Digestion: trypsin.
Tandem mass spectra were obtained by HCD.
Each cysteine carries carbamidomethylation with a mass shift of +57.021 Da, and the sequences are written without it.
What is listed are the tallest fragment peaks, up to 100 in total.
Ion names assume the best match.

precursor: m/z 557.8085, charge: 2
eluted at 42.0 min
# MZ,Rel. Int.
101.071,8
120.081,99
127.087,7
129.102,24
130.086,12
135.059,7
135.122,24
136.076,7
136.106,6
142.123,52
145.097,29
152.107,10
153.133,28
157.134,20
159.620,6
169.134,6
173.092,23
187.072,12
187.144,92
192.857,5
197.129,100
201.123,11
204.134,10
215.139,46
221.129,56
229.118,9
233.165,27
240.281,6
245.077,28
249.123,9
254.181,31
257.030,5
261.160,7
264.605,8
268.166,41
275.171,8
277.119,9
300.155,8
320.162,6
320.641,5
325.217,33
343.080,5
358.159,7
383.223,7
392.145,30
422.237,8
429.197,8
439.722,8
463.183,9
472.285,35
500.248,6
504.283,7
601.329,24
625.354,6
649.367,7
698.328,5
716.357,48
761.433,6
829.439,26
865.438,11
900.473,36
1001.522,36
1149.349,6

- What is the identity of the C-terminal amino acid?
  K = lysine.

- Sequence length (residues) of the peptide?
  It contains 10 residues.

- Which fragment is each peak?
  imm(F) at 120.081 | y1-H2O+ at 135.122 | y1-NH3+ at 136.106 | int(TA-CO) at 145.097 | y1+ at 153.133 | int(TA) at 173.092 | a2+ at 187.144 | b2-H2O+ at 197.129 | int(LD-CO) at 201.123 | b2+ at 215.139 | int(LD) at 229.118 | int(DE) at 245.077 | int(EF-CO) at 249.123 | y2+ at 254.181 | b3-H2O+ at 268.166 | int(EF) at 277.119 | int(ALD) at 300.155 | int(FAT) at 320.162 | y3+ at 325.217 | int(LDE) at 358.159 | int(DEF) at 392.145 | int(ALDE) at 429.197 | int(DEFA) at 463.183 | y4+ at 472.285 | y5+ at 601.329 | y6+ at 716.357 | y7+ at 829.439 | y8+ at 900.473 | y9+ at 1001.522

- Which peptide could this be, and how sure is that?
  ITALDEFATK(+6) 99%

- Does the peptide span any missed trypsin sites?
  No, none.

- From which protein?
  Spectrin alpha chain, non-erythrocytic 1 (Sptan1, P16546), residues 523 to 532.